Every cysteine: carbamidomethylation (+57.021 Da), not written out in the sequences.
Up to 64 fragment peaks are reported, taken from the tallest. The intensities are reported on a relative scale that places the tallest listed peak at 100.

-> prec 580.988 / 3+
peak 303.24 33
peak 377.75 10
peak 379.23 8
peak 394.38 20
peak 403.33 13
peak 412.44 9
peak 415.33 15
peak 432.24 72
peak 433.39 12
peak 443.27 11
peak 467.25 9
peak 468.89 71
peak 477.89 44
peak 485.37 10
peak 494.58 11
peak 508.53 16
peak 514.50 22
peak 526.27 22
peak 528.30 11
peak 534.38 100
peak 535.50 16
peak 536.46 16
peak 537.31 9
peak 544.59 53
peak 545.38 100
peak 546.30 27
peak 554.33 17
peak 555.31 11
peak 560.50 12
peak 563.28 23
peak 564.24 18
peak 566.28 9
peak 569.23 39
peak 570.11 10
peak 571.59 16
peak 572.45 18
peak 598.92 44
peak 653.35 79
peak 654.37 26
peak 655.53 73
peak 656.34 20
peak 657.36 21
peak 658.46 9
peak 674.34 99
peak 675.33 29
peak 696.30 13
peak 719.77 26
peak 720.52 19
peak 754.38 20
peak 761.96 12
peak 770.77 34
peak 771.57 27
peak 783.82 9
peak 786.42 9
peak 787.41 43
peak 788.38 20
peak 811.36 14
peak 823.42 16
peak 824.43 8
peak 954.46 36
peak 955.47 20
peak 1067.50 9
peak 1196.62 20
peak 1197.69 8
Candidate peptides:
- LSPQQVTSILELEQR (0.99)
Modified residues: none; Chemical formula: C75H129N21O26; Theoretical neutral mass: 1739.9418 Da; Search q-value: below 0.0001; Neutral mass: 1739.942 Da; Residues the ladder does not order: L1-S2, P3-Q5, S8-I9, Q14-R15
Explained peaks: y2 (303.24), y3 (432.24), y4 (545.38), y5 (674.34), y6 (787.41), y6²⁺ (394.38), y8²⁺ (494.58), y9²⁺ (544.59), y13²⁺ (770.77), b5 (554.33), b6 (653.35), b7 (754.38), b7²⁺ (377.75), b9 (954.46), b9²⁺ (477.89), b10²⁺ (534.38), b11 (1196.62), b11²⁺ (598.92), b12²⁺ (655.53), y4-NH3 (528.30), y5-NH3 (657.36), b8-H2O (823.42), b8-H2O²⁺ (412.44), b9-H2O²⁺ (468.89), a5 (526.27), y3 iso1 (433.39), y4 iso1 (546.30), b6 iso1 (654.37), y5 iso1 (675.33), y6 iso1 (788.38), b8-H2O iso1 (824.43), b9 iso1 (955.47), b11 iso1 (1197.69)

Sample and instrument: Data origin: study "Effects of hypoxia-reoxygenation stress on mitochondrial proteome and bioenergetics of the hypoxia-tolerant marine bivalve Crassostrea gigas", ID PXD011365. Species: Magallana gigas. Conditions of this sample: material: gill mitochondria; extract: phosphoprotein-enriched mitochondrial proteins. Proteolytic enzyme: trypsin. The fragment scans are low resolution (about ±0.5 m/z).